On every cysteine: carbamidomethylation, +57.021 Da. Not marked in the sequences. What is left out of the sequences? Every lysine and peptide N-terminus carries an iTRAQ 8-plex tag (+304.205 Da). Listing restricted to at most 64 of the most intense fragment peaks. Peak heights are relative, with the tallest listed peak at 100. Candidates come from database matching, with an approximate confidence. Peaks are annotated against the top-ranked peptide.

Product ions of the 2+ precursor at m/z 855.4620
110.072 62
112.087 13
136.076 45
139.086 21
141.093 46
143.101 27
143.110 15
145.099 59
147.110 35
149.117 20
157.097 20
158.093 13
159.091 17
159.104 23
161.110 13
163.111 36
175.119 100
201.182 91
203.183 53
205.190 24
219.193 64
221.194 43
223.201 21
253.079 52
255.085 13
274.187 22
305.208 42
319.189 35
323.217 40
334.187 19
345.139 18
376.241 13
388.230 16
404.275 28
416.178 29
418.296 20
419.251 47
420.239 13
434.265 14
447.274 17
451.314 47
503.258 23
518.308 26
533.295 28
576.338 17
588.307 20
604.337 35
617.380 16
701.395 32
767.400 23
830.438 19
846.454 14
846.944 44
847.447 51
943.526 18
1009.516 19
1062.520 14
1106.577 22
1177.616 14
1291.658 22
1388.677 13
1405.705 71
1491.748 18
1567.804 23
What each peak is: 112.09 immonium R-NH3, 136.08 immonium Y, 158.09 y1-NH3, 175.12 y1, 419.25 b1, 533.30 b2, 576.34 a3, 588.31 y6, 604.34 b3, 701.40 y7, 767.40 b4, 830.44 y8, 846.45 prec-H2O 2+, 846.94 prec-NH3 2+, 847.45 prec-NH3 2+ isotope, 943.53 y9, 1009.52 b6, 1106.58 y10, 1177.62 y11, 1291.66 y12
Match: NNAYLELGGLGER (confidence 0.99)
PTMs: only the fixed ones | Molecular formula: C67[13C]7H120N21[15N]O24 | Monoisotopic mass: 1708.9051 Da | Error: +2.5 ppm | Cleavages seen: 8 of 12 | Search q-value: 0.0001 | Measured neutral mass: 1708.909 Da | Cleavage: one end was not made by the enzyme | Order not shown by the fragments: G8-E12

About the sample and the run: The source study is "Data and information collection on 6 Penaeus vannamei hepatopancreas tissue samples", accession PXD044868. organism=Penaeus vannamei. Conditions of this sample: material: hepatopancreas; treatment: white spot syndrome virus infection; time: 12 h post infection. Peptides were produced with trypsin as the protease. Analysis was carried out on Q Exactive HF.